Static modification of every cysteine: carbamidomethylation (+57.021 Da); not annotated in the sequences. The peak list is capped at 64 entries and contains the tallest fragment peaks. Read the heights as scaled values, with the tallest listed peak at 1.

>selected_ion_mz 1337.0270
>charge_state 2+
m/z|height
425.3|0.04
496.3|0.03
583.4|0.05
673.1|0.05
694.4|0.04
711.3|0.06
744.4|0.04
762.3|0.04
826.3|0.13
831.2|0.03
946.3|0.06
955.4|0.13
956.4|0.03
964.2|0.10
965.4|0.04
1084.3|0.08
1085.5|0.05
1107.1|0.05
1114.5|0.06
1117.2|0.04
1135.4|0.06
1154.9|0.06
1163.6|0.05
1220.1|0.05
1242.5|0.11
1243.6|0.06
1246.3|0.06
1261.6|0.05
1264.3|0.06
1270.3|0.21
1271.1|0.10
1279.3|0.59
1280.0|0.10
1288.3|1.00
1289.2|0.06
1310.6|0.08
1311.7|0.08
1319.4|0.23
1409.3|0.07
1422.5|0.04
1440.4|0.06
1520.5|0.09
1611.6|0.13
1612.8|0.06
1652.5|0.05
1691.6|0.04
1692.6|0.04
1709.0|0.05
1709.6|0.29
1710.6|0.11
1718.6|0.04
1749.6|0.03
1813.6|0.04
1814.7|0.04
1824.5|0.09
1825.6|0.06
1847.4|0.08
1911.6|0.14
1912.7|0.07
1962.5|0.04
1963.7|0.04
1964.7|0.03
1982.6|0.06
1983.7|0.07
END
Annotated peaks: y3 425.3 | y4 496.3 | y5 583.4 | y6 711.3 | y7 826.3 | y8 955.4 | y9 1084.3 | y11 1242.5 | y12 1409.3 | y14 1652.5 | y15 1709.6 | y16 1824.5 | y17 1911.6 | y18 1982.6 | y21++ 1163.6 | y22++ 1220.1 | b7 762.3 | b9 964.2 | b11 1135.4 | b12 1264.3 | b16 1718.6 | b17 1847.4 | b18 1962.5 | y13-H3PO4 1440.4 | y13-H2O 1520.5 | y15-H3PO4 1611.6 | y15-H2O 1691.6 | y17-H3PO4 1813.6 | y21-H3PO4++ 1114.5 | b6-H2O 673.1 | b7-H2O 744.4 | b8-H2O 831.2 | b9-H2O 946.3 | b11-H2O 1117.2 | b12-H2O 1246.3 | b17-H3PO4 1749.6 | prec-H3PO4++ 1288.3 | b9 M+1 965.4 | y9 M+1 1085.5 | y11 M+1 1243.6 | y15-H3PO4 M+1 1612.8 | y15 M+1 1710.6 | y17-H3PO4 M+1 1814.7 | y16 M+1 1825.6 | y17 M+1 1912.7 | b18 M+1 1963.7 | y18 M+1 1983.7
Likeliest peptide: SFLLDDASDGNES(ph)GTEEDQSAFMK (high, 90%); alternatively SFLLDDASDGNESGT(ph)EEDQSAFMK (very low, 5%)
Same sequence; the site is what is uncertain.
Explained intensity: 70%
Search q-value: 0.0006
Order not fixed by the main ion series: S1-F2, L4-D6, G14-T15, F22-K24

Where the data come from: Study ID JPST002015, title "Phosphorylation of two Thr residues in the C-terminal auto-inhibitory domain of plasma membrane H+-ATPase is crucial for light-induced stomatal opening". Sample: Arabidopsis thaliana. Experimental condition: material: guard cell protoplasts; extract: phosphopeptides (HAMMOC enrichment). Protease: trypsin. Mass spectrometer: LTQ Orbitrap. Expect fragment mass errors of up to 0.5 m/z.